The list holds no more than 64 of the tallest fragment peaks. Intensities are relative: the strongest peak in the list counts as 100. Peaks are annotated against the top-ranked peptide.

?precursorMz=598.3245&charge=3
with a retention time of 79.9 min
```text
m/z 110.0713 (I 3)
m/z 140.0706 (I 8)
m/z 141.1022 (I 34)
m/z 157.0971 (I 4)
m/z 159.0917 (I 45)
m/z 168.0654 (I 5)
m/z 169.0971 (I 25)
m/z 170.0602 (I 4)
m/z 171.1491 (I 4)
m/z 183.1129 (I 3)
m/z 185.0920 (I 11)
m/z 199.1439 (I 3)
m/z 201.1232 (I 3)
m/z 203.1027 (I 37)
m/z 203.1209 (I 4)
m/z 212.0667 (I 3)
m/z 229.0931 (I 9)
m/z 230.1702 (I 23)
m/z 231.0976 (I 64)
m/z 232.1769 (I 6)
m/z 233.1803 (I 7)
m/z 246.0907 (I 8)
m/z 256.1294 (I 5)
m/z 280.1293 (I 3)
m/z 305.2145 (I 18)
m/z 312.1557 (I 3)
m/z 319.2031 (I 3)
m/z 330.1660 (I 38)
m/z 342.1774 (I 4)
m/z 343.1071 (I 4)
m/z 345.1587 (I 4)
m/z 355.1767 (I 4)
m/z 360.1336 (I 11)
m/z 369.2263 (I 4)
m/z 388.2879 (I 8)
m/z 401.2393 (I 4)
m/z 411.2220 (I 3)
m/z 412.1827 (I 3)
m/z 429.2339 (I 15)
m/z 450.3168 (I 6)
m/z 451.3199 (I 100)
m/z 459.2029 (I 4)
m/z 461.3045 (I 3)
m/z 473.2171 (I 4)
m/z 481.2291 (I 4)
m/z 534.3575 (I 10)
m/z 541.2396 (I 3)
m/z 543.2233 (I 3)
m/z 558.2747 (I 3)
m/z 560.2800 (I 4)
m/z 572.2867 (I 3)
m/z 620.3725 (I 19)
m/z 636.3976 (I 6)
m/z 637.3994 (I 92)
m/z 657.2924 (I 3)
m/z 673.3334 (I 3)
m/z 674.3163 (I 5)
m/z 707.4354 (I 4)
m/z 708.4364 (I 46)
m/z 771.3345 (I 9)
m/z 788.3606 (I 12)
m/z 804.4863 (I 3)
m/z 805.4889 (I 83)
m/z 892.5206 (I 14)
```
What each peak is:
141.10	internal PA-CO
157.10	internal SP-CO
159.09	imm(W)
169.10	internal PA
171.15	internal VV-CO
183.11	internal LS-H2O
185.09	internal SP
199.14	internal VV
201.12	internal LS
203.10	a2
229.09	internal NN
231.10	b2
246.09	internal MN
256.13	internal SPA
305.21	whole tag
312.16	b3-H2O
319.20	y2++
330.17	b3
342.18	internal NNL
345.16	internal VMN
355.18	internal PAW
360.13	internal MNN
401.24	a4
411.22	b4-H2O
429.23	b4
451.32	y1
459.20	internal VMNN
473.22	internal MNNL
560.28	b5
620.37	y2-NH3
637.40	y2
657.29	b6-NH3
674.32	b6
708.44	y3
771.33	b7-NH3
788.36	b7
805.49	y4
892.52	y5
First choice: TEVVMNNLSPAWK(tmtpro) [99%]
Mods: a TMTpro tag on K13; Chemical formula: C74[13C]7H130N18[15N]2O23S; Precursor error: +0.2 ppm; Matched intensity: 85%; Bonds covered: 11 of 12; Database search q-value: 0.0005; Protein match: Copine 4 (Cpne4, A0ABK0LVU1); Species: Rattus norvegicus; Neutral mass: 1791.952 Da

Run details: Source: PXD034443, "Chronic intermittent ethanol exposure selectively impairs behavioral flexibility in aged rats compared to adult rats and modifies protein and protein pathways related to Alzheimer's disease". Species sampled: Rattus norvegicus. Conditions of this sample: material: hippocampus; time: young adult (8 weeks old at start); tmt mix: ethanol gavage and water gavage rats; fraction: 1. Protease for the digest: trypsin. Instrument of acquisition: Q Exactive HF.